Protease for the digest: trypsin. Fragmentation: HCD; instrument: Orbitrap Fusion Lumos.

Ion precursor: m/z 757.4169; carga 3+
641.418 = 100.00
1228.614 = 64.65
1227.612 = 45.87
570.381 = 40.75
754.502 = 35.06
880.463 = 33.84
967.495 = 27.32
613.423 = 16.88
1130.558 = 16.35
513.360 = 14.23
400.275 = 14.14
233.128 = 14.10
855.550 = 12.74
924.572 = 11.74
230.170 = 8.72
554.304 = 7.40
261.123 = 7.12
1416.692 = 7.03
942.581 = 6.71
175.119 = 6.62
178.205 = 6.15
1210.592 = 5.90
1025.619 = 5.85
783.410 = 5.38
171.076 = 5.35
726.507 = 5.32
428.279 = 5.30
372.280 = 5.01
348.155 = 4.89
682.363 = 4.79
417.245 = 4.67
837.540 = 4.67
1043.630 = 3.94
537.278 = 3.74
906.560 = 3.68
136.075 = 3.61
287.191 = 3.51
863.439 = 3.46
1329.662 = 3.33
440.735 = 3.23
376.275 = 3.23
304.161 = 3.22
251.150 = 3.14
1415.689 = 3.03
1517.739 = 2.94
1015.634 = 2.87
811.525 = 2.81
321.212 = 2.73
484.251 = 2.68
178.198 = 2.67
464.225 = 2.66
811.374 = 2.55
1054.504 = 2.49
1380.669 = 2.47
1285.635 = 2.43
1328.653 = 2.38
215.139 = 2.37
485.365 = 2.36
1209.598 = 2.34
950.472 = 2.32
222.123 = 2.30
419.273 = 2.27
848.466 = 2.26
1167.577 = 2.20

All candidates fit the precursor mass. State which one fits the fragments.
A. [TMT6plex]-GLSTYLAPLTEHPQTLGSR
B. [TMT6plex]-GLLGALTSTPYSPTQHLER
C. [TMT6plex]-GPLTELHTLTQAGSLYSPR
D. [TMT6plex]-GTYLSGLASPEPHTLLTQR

B, peptide [TMT6plex]-GLLGALTSTPYSPTQHLER.

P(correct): 99%
Annotation: 175.119 [y1] | 304.161 [y2] | 417.245 [y3] | 554.304 [y4] | 682.363 [y5] | 783.410 [y6] | 880.463 [y7] | 440.735 [y7++] | 967.495 [y8] | 484.251 [y8++] | 1130.558 [y9] | 1227.612 [y10] | 1328.653 [y11] | 1415.689 [y12] | 287.191 [b1] | 400.275 [b2] | 513.360 [b3] | 570.381 [b4] | 641.418 [b5] | 754.502 [b6] | 855.550 [b7] | 942.581 [b8] | 1043.630 [b9] | 537.278 [y4-NH3] | 863.439 [y7-NH3] | 950.472 [y8-NH3] | 1209.598 [y10-H2O] | 1210.592 [y10-NH3] | 837.540 [b7-H2O] | 924.572 [b8-H2O] | 1025.619 [b9-H2O] | 372.280 [a2] | 485.365 [a3] | 613.423 [a5] | 726.507 [a6] | 1015.634 [a9] | 215.139 [internal-LT] | 233.128 [internal-PY-CO] | 251.150 [internal-HL] | 261.123 [internal-PY] | 348.155 [internal-PYS] | 464.225 [internal-PTQH] | 136.075 [Y immonium] | 230.170 [intact tag] | 1228.614 [y10 M+1] | 1329.662 [y11 M+1]